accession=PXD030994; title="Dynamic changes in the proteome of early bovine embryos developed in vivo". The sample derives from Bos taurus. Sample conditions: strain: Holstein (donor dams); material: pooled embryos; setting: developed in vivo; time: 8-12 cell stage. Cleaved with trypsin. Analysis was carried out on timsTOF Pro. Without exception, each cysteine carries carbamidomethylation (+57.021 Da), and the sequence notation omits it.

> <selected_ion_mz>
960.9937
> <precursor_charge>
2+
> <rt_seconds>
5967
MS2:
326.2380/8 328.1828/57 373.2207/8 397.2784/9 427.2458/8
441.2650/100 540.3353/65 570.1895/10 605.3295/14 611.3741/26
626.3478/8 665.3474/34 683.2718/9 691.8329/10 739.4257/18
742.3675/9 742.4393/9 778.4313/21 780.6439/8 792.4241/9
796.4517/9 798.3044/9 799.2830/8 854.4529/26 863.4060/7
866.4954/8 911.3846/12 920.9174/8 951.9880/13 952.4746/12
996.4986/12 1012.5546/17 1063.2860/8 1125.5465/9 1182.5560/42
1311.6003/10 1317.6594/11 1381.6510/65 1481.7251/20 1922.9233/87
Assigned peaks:
  665.3474 y5
  778.4313 y6 +L
  996.4986 y8 +M(ox)A
  1125.5465 y9 +E
  1182.5560 y10 +G
  1381.6510 y12 +AQ
  328.1828 b3 +DVL
  441.2650 b4 +L
  540.3353 b5 +V
  611.3741 b6 +A
  739.4257 b7 +Q
  796.4517 b8 +G
  1317.6594 y12-CH4SO
  951.9880 p-H2O++
  952.4746 p-NH3++
  397.2784 int LLVA
ID: DVLLVAQGEM(ox)ALEEFLK, probability 99%
Modified residues: oxidation on M10 | Elemental formula: C86H141N19O28S | Monoisotopic mass: 1919.9914 Da | Share of listed intensity explained: 60% | Protein's organism: Bos taurus | Precursor neutral mass: 1919.973 Da